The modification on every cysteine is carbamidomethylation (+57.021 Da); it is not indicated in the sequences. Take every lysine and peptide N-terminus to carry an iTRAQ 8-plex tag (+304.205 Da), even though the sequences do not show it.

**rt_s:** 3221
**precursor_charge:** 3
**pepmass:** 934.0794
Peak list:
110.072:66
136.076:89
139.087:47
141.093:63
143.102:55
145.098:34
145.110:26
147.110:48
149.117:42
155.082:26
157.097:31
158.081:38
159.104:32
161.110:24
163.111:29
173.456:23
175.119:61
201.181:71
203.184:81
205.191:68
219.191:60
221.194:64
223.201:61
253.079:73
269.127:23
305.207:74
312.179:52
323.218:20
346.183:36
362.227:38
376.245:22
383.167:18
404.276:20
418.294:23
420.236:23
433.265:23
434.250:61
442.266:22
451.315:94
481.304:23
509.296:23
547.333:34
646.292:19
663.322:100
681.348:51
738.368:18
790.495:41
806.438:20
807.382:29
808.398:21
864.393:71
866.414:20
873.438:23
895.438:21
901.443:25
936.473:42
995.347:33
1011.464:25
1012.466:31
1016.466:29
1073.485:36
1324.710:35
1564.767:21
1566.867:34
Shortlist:
#1 GFGDGYN[+0.9840]GYGGGPGGGNFGGSPGYGGGR, probability 0.90
Mods: deamidation on N7
Calculated monoisotopic mass: 2799.2216 Da
Explained intensity: 28%
Bonds covered: 12 of 27
Fragment matches: [(136.08, "imm(Y)"), (175.12, "y1"), (269.13, "internal GGGP"), (346.18, "y4"), (383.17, "internal PGGGN"), (481.30, "a2"), (509.30, "b2"), (646.29, "y7-NH3"), (663.32, "y7"), (681.35, "b4"), (738.37, "b5"), (807.38, "y9"), (864.39, "y10"), (873.44, "a6"), (901.44, "b6"), (1011.46, "y11"), (1012.47, "y11 M+1"), (1016.47, "b7"), (1073.49, "b8")]

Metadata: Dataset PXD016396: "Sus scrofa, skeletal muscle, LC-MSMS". The sample derives from Sus scrofa domesticus. The sample: run type: fraction series; strain: Duroc x Landrace x Large White crossbred; material: longissimus dorsi skeletal muscle; multiplexed diets: control (1.31% lysine), lysine deficiency (0.83% lysine), lysine rescue, pooled reference; fraction: 14. The digesting enzyme was trypsin. The instrument was Orbitrap Fusion, and the fragmentation method was HCD.